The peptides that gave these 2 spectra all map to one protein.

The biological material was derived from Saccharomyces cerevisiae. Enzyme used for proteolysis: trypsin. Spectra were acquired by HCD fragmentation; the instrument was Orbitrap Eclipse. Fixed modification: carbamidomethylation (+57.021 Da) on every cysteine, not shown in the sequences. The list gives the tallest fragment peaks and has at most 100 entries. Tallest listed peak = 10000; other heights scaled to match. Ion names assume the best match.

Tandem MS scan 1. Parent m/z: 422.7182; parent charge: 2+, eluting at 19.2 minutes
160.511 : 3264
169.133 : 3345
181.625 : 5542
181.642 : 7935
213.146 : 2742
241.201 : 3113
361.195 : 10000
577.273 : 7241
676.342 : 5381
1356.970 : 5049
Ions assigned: y2+ +WR 361.195 | y4+ +TD 577.273 | y5+ +V 676.342
Hits:
* APVTDWR 98%

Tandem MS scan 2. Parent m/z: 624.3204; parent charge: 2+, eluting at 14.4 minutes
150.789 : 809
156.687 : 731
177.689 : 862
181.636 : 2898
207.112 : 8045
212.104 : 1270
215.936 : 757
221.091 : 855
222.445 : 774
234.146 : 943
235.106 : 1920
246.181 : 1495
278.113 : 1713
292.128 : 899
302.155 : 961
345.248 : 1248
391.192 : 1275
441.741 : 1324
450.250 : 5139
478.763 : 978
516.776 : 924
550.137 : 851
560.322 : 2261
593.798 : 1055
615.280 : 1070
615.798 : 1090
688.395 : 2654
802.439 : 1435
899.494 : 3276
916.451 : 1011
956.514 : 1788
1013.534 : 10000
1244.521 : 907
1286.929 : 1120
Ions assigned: y2+ +VK 246.181 | y3+ +V 345.248 | y6+ +SQQ 688.395 | y7+ +N 802.439 | y8+ +P 899.494 | y8++ 450.250 | y9+ +G 956.514 | y9++ 478.763 | y10+ +G 1013.534 | b2+ +AY 235.106 | b3+ +G 292.128 | y8-NH3++ 441.741 | a2+ 207.112 | int. PN 212.104 | int. YG 221.091 | int. YGG 278.113
Hits:
* AYGGPNSQQVVK 99%

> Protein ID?
Dipeptidyl aminopeptidase B (DAP2, P18962).

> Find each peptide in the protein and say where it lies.
AYGGPNSQQVVK (595-606), APVTDWR (704-710).

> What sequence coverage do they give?
2% (19 of 818 residues).